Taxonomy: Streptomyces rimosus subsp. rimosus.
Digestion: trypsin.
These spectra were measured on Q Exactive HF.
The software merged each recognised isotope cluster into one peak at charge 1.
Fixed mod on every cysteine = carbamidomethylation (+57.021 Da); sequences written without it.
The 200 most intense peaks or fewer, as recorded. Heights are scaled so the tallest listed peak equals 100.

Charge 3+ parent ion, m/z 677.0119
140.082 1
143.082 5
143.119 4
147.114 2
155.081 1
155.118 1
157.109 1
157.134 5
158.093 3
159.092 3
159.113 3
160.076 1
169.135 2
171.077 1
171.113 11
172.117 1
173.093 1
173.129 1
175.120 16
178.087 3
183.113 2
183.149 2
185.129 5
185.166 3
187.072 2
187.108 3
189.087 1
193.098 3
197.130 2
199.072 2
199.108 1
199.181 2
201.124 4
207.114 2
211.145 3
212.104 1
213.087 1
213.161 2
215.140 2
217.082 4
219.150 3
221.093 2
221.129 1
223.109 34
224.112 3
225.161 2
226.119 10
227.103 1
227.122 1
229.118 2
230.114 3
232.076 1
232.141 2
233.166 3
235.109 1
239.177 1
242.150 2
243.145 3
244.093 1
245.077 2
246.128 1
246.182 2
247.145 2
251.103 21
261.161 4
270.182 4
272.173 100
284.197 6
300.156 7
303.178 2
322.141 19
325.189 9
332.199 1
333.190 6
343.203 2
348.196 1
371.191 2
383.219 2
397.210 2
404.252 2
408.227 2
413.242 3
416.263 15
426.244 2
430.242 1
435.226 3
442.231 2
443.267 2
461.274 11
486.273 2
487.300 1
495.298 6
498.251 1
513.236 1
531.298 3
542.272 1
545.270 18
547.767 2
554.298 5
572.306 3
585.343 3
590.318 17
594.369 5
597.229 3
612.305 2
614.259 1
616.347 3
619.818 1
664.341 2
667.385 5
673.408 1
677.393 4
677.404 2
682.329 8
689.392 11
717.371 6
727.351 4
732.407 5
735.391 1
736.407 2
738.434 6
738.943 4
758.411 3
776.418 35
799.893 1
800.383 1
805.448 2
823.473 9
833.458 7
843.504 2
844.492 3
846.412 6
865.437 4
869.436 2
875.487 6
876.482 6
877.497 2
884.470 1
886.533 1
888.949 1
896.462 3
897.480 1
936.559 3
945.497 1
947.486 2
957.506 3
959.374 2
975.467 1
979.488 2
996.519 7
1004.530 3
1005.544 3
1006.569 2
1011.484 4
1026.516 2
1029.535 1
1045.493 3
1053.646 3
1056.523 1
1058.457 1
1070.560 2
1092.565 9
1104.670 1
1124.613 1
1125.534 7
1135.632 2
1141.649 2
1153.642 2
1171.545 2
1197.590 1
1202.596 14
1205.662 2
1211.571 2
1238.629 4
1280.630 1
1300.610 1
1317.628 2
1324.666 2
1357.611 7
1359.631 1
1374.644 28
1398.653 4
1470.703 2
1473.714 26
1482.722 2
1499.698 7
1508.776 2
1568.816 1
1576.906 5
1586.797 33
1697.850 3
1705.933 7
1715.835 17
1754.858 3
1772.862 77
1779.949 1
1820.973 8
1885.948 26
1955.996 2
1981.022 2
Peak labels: 175.120 is y1 +R, 232.141 is y2 +G, 333.190 is y3 +T, 545.270 is y5 +PD, 682.329 is y6 +H, 896.462 is y8 +TL, 1011.484 is y9 +D, 1125.534 is y10 +N, 1238.629 is y11 +I, 619.818 is y11 2+, 1398.653 is y12 +C, 1499.698 is y13 +T, 799.893 is y14 2+ +V, 171.113 is b2 +VA, 284.197 is b3 +L, 157.109 is y1-H2O, 158.093 is y1-NH3, 143.119 is a2, 172.117 is b2 isotope
Call: VALFVTCINDTLHPDTGR
P(correct): 90%
Mods: only the fixed ones
Theoretical neutral mass: 2028.0099 Da
Error: +2.0 ppm
Share of listed intensity explained: 10%
Bond coverage: 14 of 17
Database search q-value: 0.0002
Source protein: Lactate utilization protein A (lutA, A0ABY3YYP9)
Protein's organism: Streptomyces rimosus
Precursor neutral mass: 2028.014 Da
Stretches of unproven order: V1-A2, T11-L12, P14-D15